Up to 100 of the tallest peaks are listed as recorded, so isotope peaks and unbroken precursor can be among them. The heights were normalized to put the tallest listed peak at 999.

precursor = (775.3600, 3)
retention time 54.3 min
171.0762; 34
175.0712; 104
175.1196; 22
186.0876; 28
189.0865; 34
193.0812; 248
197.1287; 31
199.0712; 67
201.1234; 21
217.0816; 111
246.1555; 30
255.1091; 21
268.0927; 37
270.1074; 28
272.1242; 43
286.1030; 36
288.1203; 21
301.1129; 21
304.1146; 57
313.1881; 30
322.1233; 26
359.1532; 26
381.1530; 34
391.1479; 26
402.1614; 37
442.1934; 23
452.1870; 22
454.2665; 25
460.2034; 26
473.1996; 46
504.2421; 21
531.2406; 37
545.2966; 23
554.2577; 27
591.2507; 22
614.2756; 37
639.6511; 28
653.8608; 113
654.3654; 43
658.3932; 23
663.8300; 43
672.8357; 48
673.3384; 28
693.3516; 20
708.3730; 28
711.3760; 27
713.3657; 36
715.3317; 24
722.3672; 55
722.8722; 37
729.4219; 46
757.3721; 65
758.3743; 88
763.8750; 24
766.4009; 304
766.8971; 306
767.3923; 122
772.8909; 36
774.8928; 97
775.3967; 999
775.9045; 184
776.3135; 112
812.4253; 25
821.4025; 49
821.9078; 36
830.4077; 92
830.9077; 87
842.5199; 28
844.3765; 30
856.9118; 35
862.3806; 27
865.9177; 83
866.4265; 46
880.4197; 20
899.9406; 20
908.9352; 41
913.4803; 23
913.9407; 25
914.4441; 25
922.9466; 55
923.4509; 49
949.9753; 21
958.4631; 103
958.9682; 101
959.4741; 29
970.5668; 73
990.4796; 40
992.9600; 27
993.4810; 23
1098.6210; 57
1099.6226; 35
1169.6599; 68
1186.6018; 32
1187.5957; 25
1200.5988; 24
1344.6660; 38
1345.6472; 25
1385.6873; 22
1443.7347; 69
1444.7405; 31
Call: VGDSTATTEKPVSAVTDANASESS [99%]
PTMs: none
Molecular formula: C93H154N26O43
Mass error: -3.5 ppm
Explained intensity: 43%
Backbone bonds with an ion: 16 of 23
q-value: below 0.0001
Neutral mass: 2323.058 Da
Fragment ions:
int ST-H2O 171.0762
y2-H2O 175.0712
int AN 186.0876
int ST 189.0865
y2 193.0812
int PV 197.1287
int TD-H2O 199.0712
int VT 201.1234
int TD 217.0816
int TDA-H2O 270.1074
b3 272.1242
int TDA 288.1203
int DAN 301.1129
y3-H2O 304.1146
y3 322.1233
b4 359.1532
y4-H2O 391.1479
int TDAN 402.1614
b5-H2O 442.1934
int EKPV 454.2665
b5 460.2034
b6 531.2406
b7-H2O 614.2756
b14-H2O^2 663.8300
b14^2 672.8357
b14^2 M+1 673.3384
b15-H2O^2 713.3657
b8-H2O 715.3317
b15^2 722.3672
b15^2 M+1 722.8722
b16-H2O^2 763.8750
b16^2 772.8909
b17-H2O^2 821.4025
b17-H2O^2 M+1 821.9078
b17^2 830.4077
b17^2 M+1 830.9077
b9-H2O 844.3765
b18-H2O^2 856.9118
b9 862.3806
b18^2 865.9177
b18^2 M+1 866.4265
b19-H2O^2 913.9407
b19-H2O^2 M+1 914.4441
b19^2 922.9466
b19^2 M+1 923.4509
b20^2 958.4631
b20^2 M+1 958.9682
b20^2 M+2 959.4741
b10 990.4796
b21-H2O^2 992.9600
b21-NH3^2 993.4810
b12 1186.6018
b12 M+1 1187.5957
b14 1344.6660
b15 1443.7347
b15 M+1 1444.7405

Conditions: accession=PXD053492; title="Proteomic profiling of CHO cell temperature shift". The sample was obtained from Cricetulus griseus. Sample conditions: strain: CHO-K1 (monoclonal antibody producing); material: cells; medium: SFM-II; treatment: 37 °C (no shift). Proteins were subjected to digestion with trypsin. Fragmentation by HCD; spectra measured on Orbitrap Eclipse.